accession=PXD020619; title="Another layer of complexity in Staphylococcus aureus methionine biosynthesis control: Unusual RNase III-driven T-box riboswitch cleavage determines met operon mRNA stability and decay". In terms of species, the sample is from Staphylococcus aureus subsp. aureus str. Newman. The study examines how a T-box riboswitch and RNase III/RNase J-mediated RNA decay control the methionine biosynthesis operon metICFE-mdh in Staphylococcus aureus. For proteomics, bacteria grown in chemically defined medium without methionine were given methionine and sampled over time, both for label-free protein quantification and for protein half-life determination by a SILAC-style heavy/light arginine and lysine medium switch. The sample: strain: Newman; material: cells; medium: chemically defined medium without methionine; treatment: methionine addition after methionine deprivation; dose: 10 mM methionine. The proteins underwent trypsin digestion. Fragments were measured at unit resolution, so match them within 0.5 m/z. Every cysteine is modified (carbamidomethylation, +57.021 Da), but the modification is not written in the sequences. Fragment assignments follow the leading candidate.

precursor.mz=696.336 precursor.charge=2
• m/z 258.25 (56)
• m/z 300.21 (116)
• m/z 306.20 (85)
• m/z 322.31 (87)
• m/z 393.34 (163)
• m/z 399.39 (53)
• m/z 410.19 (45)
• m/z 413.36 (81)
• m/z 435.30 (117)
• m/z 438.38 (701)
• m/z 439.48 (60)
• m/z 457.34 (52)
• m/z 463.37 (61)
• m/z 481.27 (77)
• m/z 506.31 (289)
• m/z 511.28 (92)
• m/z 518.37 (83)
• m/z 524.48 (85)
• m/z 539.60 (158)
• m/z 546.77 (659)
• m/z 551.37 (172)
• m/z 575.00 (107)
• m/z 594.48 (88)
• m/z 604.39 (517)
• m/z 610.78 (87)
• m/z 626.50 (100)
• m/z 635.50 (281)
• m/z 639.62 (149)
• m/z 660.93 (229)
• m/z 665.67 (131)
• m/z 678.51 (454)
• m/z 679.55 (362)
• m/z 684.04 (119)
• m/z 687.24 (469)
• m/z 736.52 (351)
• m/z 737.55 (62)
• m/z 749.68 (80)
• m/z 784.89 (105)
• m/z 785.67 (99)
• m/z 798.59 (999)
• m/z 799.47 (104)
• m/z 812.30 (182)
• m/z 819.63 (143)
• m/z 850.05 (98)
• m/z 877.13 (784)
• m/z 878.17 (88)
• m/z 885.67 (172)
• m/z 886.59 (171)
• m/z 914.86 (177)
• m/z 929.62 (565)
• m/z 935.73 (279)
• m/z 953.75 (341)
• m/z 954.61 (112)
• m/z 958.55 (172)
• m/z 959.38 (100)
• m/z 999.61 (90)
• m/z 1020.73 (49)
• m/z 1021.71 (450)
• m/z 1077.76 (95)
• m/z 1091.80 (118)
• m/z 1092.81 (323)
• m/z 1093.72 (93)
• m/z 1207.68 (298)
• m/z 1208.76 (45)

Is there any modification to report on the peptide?
Yes, specifically a heavy SILAC label on R11.

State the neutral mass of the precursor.
1390.657 Da, obtained as 2 × (m/z − 1.00728).

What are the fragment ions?
798.59 (y(6)), 546.77 (y(8)²⁺), 929.62 (y(7)), 604.39 (y(9)²⁺ or b(10)²⁺), 687.24 (parent-H2O²⁺), 1092.81 (y(8)), 1207.68 (y(9) or b(10)), 506.31 (y(4)), 635.50 (y(5)), 660.93 (y(10)²⁺), 393.34 (y(3)), 435.30 (a(4)), 300.21 (b(3)), 799.47 (y(6) 13C), 1093.72 (y(8) 13C), 999.61 (b(8)), 594.48 (b(5)), 322.31 (y(2)), 463.37 (b(4))

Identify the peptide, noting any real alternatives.
ALDYMYEIAHR[+10.0083], 99%

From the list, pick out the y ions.
y2, y3, y4, y5, y6, y7, y8 and y10.

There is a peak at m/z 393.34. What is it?
The peak at m/z 393.34 is y(3): the last 3 residues (AHR), charge 1+.